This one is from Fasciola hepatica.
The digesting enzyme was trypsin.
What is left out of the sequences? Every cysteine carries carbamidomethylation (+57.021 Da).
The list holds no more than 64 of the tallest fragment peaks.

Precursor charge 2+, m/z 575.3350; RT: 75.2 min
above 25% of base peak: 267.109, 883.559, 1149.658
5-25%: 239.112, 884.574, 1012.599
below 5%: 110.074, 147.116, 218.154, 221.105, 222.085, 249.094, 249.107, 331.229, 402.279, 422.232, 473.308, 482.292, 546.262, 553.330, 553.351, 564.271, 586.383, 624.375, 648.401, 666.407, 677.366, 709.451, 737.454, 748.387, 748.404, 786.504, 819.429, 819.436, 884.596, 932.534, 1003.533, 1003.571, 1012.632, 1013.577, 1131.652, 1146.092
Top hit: HEPSLIAALAK
Reliability: very strong
Mods: none
Chemical formula: C52H88N14O15
Mass error: +0.1 ppm
Matched intensity: 85%
Cleavages seen: 9 of 10
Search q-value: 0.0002
From protein: BRO1 domain and CAAX motif containing (D915_006907, A0A4E0R3D7)
Protein positions: 207-217
Taxon: Fasciola hepatica
Fragment annotation:
110.074 → immonium H
218.154 → y2
239.112 → a2
249.094 → b2-H2O
267.109 → b2
331.229 → y3
402.279 → y4
473.308 → y5
546.262 → b5-H2O
553.330 → int PSLIAA
564.271 → b5
586.383 → y6
677.366 → b6
748.404 → b7
786.504 → y8
819.436 → b8
883.559 → y9
932.534 → b9
1003.571 → b10
1012.599 → y10
1149.658 → p